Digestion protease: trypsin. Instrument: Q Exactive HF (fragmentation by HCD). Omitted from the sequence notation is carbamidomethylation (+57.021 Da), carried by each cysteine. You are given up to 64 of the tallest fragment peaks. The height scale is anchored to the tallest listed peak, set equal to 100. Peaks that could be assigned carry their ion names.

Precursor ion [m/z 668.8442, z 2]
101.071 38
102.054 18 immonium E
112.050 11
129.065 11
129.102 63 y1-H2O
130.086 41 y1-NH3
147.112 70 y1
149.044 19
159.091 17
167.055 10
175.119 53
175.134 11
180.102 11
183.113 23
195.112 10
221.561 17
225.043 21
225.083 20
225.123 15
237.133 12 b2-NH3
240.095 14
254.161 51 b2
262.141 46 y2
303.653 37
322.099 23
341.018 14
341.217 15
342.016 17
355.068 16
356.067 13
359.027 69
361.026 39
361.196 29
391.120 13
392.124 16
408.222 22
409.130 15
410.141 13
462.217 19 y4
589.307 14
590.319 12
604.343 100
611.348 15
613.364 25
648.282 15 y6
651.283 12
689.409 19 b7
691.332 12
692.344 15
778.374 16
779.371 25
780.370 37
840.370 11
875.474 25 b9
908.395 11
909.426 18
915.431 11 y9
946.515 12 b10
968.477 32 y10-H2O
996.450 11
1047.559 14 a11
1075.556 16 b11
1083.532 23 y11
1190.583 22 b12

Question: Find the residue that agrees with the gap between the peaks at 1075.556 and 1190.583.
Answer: Observed difference: 115.027. Matching residue: aspartate (D). Residue mass: 115.027.

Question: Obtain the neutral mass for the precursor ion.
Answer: 1335.674 Da, obtained as 2 × (m/z − 1.00728).

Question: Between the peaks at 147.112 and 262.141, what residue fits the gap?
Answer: The residue mass of aspartate (D) is 115.027, which matches the gap of 115.029.

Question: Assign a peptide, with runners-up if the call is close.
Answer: PRPAPAVGEAEDK
Probability: 99%